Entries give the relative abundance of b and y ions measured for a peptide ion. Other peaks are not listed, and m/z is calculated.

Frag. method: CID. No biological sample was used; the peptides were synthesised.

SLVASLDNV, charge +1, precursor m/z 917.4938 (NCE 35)
300.192 61 b(3)
347.156 51 y(3)
371.229 153 b(4)
458.261 194 b(5)
460.240 133 y(4)
547.272 591 y(5)
571.345 469 b(6)
618.309 836 y(6)
686.372 999 b(7)
717.378 530 y(7)
800.415 907 b(8)

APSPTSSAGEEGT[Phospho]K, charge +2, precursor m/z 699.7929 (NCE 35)
256.129 210 b(3)
328.127 30 y(2)
353.182 30 b(4)
385.148 90 y(3)
386.150 10 y(7) 2+
429.666 10 y(8) 2+
454.230 100 b(5)
473.182 370 y(9) 2+
514.191 140 y(4)
523.706 639 y(10) 2+
541.262 90 b(6)
572.232 919 y(11) 2+
615.748 999 y(12) 2+
628.294 130 b(7)
643.233 70 y(5)
664.274 669 y(13) 2+
756.352 30 b(9)
771.292 180 y(7)
858.324 250 y(8)
885.395 240 b(10)
945.356 310 y(9)
1014.437 120 b(11)
1046.404 260 y(10)
1071.459 70 b(12)
1143.457 729 y(11)
1230.489 310 y(12)
1252.473 40 b(13)

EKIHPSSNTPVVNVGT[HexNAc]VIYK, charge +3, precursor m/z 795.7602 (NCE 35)
645.346 20 b(12) 2+
751.902 30 b(14) 2+
883.477 20 y(6)
939.496 20 y(16) 2+
1091.548 999 b(10)